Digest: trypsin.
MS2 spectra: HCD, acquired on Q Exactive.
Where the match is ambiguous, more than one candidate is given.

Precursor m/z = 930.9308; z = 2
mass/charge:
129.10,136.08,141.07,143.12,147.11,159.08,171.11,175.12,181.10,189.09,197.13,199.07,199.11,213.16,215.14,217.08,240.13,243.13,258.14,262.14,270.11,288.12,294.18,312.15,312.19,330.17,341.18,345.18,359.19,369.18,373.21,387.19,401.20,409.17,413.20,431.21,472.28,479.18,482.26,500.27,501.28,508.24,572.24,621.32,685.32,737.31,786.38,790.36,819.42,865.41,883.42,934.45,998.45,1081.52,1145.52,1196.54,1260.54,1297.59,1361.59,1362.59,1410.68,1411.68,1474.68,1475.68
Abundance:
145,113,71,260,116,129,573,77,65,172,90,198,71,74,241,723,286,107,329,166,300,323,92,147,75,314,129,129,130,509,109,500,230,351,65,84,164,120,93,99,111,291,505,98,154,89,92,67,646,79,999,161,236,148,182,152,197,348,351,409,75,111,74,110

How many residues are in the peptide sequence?
A total of 16 residues.

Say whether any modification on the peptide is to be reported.
Yes. On the peptide: oxidation on M14.

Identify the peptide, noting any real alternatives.
VASEITDFDPTLYM[Oxidation]DK, 99%

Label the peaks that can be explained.
mz,ion
129.10,y1-H2O
136.08,immonium Y
141.07,internal AS-H2O
143.12,a2
147.11,y1
159.08,internal AS
171.11,b2
181.10,internal PT-H2O
189.09,internal SE-CO
197.13,internal IT-H2O
199.07,internal SE-H2O
199.11,internal PT
215.14,internal IT
217.08,internal SE
240.13,b3-H2O
243.13,internal EI
258.14,b3
262.14,y2
270.11,internal ASE-H2O
288.12,internal ASE
294.18,internal PTL-H2O
312.15,internal SEI-H2O
312.19,internal PTL
330.17,internal SEI
345.18,y3-CH4SO
359.19,a4
369.18,b4-H2O
387.19,b4
401.20,internal ASEI
409.17,y3
431.21,internal SEIT
472.28,a5
479.18,internal TDFD
482.26,b5-H2O
500.27,b5
508.24,y4-CH4SO
572.24,y4
621.32,y5-CH4SO
685.32,y5
737.31,internal PTLYM[Oxidation]D
819.42,y7-CH4SO
865.41,y7-H2O
883.42,y7
934.45,y8-CH4SO
998.45,y8
1081.52,y9-CH4SO
1145.52,y9
1196.54,y10-CH4SO
1260.54,y10
1297.59,y11-CH4SO
1361.59,y11
1362.59,y11 M+1
1410.68,y12-CH4SO
1411.68,y12-CH4SO M+1
1474.68,y12
1475.68,y12 M+1

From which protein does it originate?
3-oxoacyl-[acyl-carrier-protein] synthase 2 (fabF, L7VRH8, Thermoclostridium stercorarium), residues 49 to 64.